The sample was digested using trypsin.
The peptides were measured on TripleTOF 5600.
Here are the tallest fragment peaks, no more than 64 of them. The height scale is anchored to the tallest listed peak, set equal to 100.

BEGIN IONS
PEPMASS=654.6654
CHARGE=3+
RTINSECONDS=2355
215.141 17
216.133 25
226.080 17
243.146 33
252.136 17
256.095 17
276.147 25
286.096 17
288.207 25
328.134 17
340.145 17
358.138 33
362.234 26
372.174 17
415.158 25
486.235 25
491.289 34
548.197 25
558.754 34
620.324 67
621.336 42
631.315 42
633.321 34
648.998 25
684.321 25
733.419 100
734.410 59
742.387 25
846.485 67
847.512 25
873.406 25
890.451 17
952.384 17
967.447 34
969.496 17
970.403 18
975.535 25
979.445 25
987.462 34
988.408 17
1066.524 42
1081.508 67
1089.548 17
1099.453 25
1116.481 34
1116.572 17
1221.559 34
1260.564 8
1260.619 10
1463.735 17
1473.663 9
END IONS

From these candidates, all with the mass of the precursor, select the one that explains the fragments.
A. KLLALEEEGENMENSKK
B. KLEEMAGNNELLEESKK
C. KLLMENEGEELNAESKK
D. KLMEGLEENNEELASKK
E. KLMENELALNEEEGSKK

Option B.

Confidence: high, 99%
Fragment assignments: {"362.234": "y3+", "491.289": "y4+", "620.324": "y5+", "733.419": "y6+", "846.485": "y7+", "975.535": "y8+", "1260.619": "y11+", "631.315": "b5+", "873.406": "b8+", "987.462": "b9+", "1116.481": "b10+", "558.754": "b10++", "1099.453": "b10-NH3+", "648.998": "precursor-NH3+++", "358.138": "int. NNE", "372.174": "int. LEE", "415.158": "int. GNNE"}